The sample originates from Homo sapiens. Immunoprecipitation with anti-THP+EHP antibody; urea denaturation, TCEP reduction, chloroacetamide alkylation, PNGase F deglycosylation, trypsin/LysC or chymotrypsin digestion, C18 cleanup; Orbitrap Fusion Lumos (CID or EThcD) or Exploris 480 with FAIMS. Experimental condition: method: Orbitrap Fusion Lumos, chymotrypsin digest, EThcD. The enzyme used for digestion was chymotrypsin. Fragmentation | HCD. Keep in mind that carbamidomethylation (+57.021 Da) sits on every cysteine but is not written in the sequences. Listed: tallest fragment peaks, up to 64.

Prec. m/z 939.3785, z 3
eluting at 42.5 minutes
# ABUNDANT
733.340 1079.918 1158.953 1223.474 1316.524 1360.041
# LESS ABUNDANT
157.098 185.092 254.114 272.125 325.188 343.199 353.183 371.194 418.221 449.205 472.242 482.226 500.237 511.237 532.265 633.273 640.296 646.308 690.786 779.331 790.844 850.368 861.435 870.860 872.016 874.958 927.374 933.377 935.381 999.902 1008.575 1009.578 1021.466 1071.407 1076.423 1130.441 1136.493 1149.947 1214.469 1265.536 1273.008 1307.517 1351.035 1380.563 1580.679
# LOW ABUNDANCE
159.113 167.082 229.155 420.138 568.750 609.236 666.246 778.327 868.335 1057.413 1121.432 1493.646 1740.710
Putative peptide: PSSVEGTCEECSIDEDCKSNNGRW
Confidence: confident
Also possible: none found
Modified residues: only the fixed ones
Calculated mass: 2815.1120 Da
Error: +0.6 ppm
Intensity explained: 85%
Backbone bonds with an ion: 21 of 23
From protein: Uromodulin (UMOD, P07911)
Position in protein: 290-313
Protein's organism: Homo sapiens
Neutral mass: 2815.114 Da
Residues the ladder does not order: G22-W24
What each peak is:
157.098	a2
167.082	b2-H2O
185.092	b2
254.114	b3-H2O
272.125	b3
343.199	a4
353.183	b4-H2O
371.194	b4
418.221	y3
472.242	a5
482.226	b5-H2O
500.237	b5
511.237	y8++
532.265	y4
568.750	y9++
633.273	y10++
640.296	b7-H2O
646.308	y5
690.786	y11++
733.340	y6
790.844	y13++
861.435	y7
870.860	y14++
933.377	p-H2O+++
935.381	y15++
999.902	y16++
1021.466	y8
1071.407	y17-NH3++
1076.423	b10
1079.918	y17++
1121.432	y18-H2O++
1130.441	y18++
1136.493	y9
1149.947	y19-H2O++
1158.953	y19++
1214.469	y20-H2O++
1223.474	y20++
1265.536	y10
1273.008	y21++
1307.517	y22-H2O++
1316.524	y22++
1351.035	y23-H2O++
1360.041	y23++
1380.563	y11
1493.646	y12
1580.679	y13
1740.710	y14